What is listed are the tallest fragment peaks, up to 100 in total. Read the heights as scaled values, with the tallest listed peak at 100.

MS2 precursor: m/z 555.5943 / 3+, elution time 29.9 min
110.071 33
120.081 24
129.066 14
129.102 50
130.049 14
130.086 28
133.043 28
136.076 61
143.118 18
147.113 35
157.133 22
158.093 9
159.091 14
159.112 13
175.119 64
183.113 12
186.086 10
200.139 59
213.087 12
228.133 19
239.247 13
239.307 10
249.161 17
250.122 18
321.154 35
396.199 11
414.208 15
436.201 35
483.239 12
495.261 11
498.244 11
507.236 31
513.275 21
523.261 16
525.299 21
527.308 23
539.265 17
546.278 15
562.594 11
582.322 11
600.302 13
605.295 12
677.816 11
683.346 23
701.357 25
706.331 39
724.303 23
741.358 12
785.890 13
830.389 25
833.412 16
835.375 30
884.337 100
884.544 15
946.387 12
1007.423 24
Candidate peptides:
* ERQVSTEEAQAWCK (0.99)
Mods: none | Calculated monoisotopic mass: 1663.7624 Da | Matched intensity: 33% | Backbone bonds with an ion: 10 of 13 | Order taken from the database: E1-Q3, A9-Q10
Peak identities: y1-H2O 129.10, y1-NH3 130.09, y1 147.11, imm. W 159.09, y2 250.12, b3-H2O 396.20, b3 414.21, y3 436.20, b4-H2O 495.26, y4 507.24, b4 513.28, b5 600.30, b6-H2O 683.35, b6 701.36, y6 706.33, b7 830.39, y7 835.38

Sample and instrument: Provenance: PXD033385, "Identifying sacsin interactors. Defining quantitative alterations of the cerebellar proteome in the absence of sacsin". Species listed for the study: Homo sapiens and Mus musculus. Sample conditions: strain: C57BL/6; material: cerebellum; genotype: Sacs knockout; extract: whole tissue lysate (8 M urea); method: Orbitrap Exploris 480. Peptides were produced with trypsin as the protease. The fragments were produced by HCD.